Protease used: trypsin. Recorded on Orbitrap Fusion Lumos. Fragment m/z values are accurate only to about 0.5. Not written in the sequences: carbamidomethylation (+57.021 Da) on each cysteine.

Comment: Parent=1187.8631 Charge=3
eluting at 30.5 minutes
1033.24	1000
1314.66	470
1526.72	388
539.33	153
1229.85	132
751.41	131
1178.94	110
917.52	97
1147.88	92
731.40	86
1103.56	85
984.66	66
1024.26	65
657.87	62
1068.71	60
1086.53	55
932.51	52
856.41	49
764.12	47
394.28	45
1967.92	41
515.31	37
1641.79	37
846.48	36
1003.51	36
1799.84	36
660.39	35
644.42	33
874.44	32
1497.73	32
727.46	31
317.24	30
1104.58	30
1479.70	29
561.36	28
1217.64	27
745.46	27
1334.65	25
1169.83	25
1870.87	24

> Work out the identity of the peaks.
317.24 = y3 +AAR, 561.36 = y5 +ED, 660.39 = y6 +V, 731.40 = y7 +A, 917.52 = y9 +AD, 1103.56 = y11 +AD, 1217.64 = y12 +N, 1314.66 = y13 +P, 657.87 = y13++, 1526.72 = y15 +PD, 764.12 = y15++, 1641.79 = y16 +D, 1799.84 = y18 +GT, 1870.87 = y19 +A, 1967.92 = y20 +P, 984.66 = y20++, 1033.24 = y21++ +P, 1068.71 = y22++ +A, 1229.85 = y26++, 515.31 = b5, 644.42 = b6 +E, 745.46 = b7 +T, 874.44 = b8 +E, 1003.51 = b9 +E, 1497.73 = b15, 727.46 = b7-H2O, 856.41 = b8-H2O, 1479.70 = b15-H2O

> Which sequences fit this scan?
1. DVTQAETEETPGPAAPPAGTDPDPNADADAVEDAAR	0.99

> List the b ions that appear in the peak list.
b5, b6, b7, b8, b9 and b15.